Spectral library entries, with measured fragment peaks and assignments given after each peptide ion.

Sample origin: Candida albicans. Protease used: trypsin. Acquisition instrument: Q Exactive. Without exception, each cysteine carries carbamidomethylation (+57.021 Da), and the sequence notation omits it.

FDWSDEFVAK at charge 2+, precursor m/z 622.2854
171.113 6
173.128 7
175.119 6
201.123 11 <y2-17>
217.098 13
228.134 7
235.108 43 <a2>
242.150 13
244.093 12
260.197 7
263.102 18 <b2>
357.179 7
374.241 7
399.271 8
435.291 8
451.230 7
464.283 8 <y4>
504.278 7
524.247 12
588.370 7
593.335 9 <y5>
600.335 7
637.354 6
650.356 6
656.032 6
656.363 14
707.871 14
708.364 25 <y6>
714.380 7
755.410 9
770.434 10
774.436 41
795.390 59 <y7>
809.377 18
826.457 6
834.960 6
844.493 6
854.452 30
881.474 7
889.990 7
895.479 8
900.486 10
902.529 17
915.531 17
920.006 10
953.517 39
964.444 15 <y8-17>
981.462 32 <y8>
983.499 7
1023.544 10
1030.565 16
1046.547 10
1066.587 8
1096.502 15 <y9>
1097.492 11
1216.614 6
1216.646 10
1566.941 41
1664.937 8
1681.967 91
1725.916 26
1779.977 15
1796.985 100
1983.077 56
Match confidence: confident, 99%

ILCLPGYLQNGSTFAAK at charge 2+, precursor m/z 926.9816
129.102 7 <y1-18>
133.043 10 <C(cam) immonium>
136.076 2 <Y immonium>
147.113 2 <y1>
155.081 2 <int PG>
175.118 3
183.149 2 <int LP-28>
185.164 2
199.180 7 <a2>
211.144 2 <int LP>
216.097 2
218.150 2 <y2>
226.118 2
227.175 10 <b2>
246.128 6 <int LC-28>
274.122 5 <int LC>
278.959 2
296.197 19
318.145 5 <int PGY>
326.173 2
387.206 32 <b3>
403.235 3
409.283 2
415.202 2
431.230 4 <int LPGY>
444.292 2
452.229 2
489.271 3
514.664 2
543.363 3
559.290 2 <int PGYLQ>
565.316 4
588.809 2
668.345 2 <y13-18(2+)>
677.845 3
681.361 5 <y7>
731.350 2
766.425 2
795.402 9 <y8>
797.426 3
817.413 2
840.955 2
848.434 3
851.247 2
857.532 2
905.456 2 <y9-18>
906.428 4 <y9-17>
914.370 5
923.458 8 <y9>
947.518 6
972.557 3
1036.545 7 <y10>
1037.527 4
1048.570 4
1098.491 8
1102.573 3
1175.588 12
1199.613 4 <y11>
1211.598 4
1256.635 4 <y12>
1336.661 6 <y13-17>
1353.684 100 <y13>
1356.677 6
1467.767 4
Match confidence: confident, 99%

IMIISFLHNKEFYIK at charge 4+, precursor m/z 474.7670
136.076 18 <Y immonium>
143.118 8
147.113 27 <y1>
157.134 4
169.134 57
172.116 20
175.120 8
183.150 4
187.071 7
191.118 5
199.181 45 <int II-28>
201.123 6 <int IS>
207.113 14 <int SF-28>
209.586 4
210.149 5
217.118 7
217.137 100 <a2>
219.150 5
227.176 14 <int II>
233.166 6 <int FL-28>
235.108 9 <int SF>
242.187 5 <y2-18>
245.132 20 <b2>
249.162 6
251.151 7 <int LH>
260.197 12 <y2>
261.160 5 <int FL>
277.156 4 <y4-17(2+)>
280.424 6
283.144 4
330.181 10
423.260 8 <y3>
452.742 7
485.256 7
491.256 5
540.291 4
559.321 5
610.999 7
626.342 6
656.329 7
671.399 6
694.920 7
699.375 7 <y5>
705.400 7 <b6>
761.897 8
819.376 13
821.476 10
827.472 12 <y6>
893.498 9
894.516 8
932.458 15
933.475 7
941.515 45 <y7>
950.433 7
1078.562 85 <y8>
1166.574 9
1191.658 29 <y9>
1243.904 8
1280.652 13
1281.676 13
1338.723 18 <y10>
1425.748 71 <y11>
1538.852 55 <y12>
1634.243 10
Match confidence: confident, 99%

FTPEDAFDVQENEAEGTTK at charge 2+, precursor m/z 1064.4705
147.113 3 <y1>
176.107 14
199.107 14 <int TP>
221.129 16 <a2>
227.102 33 <int PE>
231.113 4 <b2-18>
244.094 3 <int EN>
248.161 12 <y2>
249.123 6 <b2>
263.104 5 <int FD>
264.959 3
270.145 5
342.130 77 <int PED>
349.210 4 <y3>
350.976 3
385.172 8
386.462 4
388.220 8 <y4-18>
406.230 39 <y4>
413.166 39 <int PEDA>
427.156 4
482.191 5
514.226 5
517.260 7 <y5-18>
532.242 26
535.273 18 <y5>
560.232 9 <int PEDAF>
561.246 4
606.306 29 <y6>
629.258 7
643.272 7 <b6-18>
646.874 5
657.258 6
675.265 59 <int PEDAFD>
717.339 8 <y7-18>
735.349 14 <y7>
746.336 7
774.323 11
775.343 6
791.344 5
802.717 6
849.387 24 <y8>
850.402 12
865.424 6
889.891 6
917.714 6
932.404 13
940.414 10 <y17(2+)>
960.419 11 <y9-18>
978.433 67 <y9>
1088.485 11 <y10-18>
1089.469 55 <y10-17>
1106.499 100 <y10>
1205.568 77 <y11>
1303.582 8 <y12-17>
1320.590 66 <y12>
1467.657 92 <y13>
1469.673 12
1538.697 38 <y14>
1540.764 10
1653.745 28 <y15>
1654.720 18
1878.821 17
1879.806 64 <y17>
Match confidence: confident, 99%

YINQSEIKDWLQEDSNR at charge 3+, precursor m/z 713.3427
159.113 21
187.108 13
199.072 9
199.108 19
205.119 67
215.139 9 <int EI-28>
219.149 12
226.119 12
243.109 14 <int NQ>
243.135 17 <int EI>
247.145 11
249.160 59 <a2>
277.155 10 <b2>
298.140 12
314.173 9
316.151 15
370.171 12
376.193 36 <y3>
388.183 14
431.260 17
442.265 12
487.252 28
491.221 19 <y4>
507.257 10
535.251 26
555.350 16
620.263 34 <y5>
634.320 17
645.809 8 <y10(2+)>
685.408 9
731.297 13 <y6-17>
733.392 35
748.320 56 <y6>
778.374 46
820.417 15
846.475 22
849.448 25
861.405 35 <y7>
877.442 76
885.458 11
931.448 8 <y15(2+)>
948.513 10 <a8>
950.392 14
958.503 9 <b8-18>
975.521 13
976.512 100 <b8>
978.508 18
990.511 11
1045.552 9
1047.488 42 <y8>
1049.505 10
1062.564 10
1063.541 14
1078.488 12
1089.599 24
1091.577 12
1162.509 67 <y9>
1215.564 12
1290.608 37 <y10>
1403.693 17 <y11>
1619.783 37 <y13>
1730.814 13 <y14-17>
1844.869 13 <y15-17>
1861.888 51 <y15>
Match confidence: confident, 99%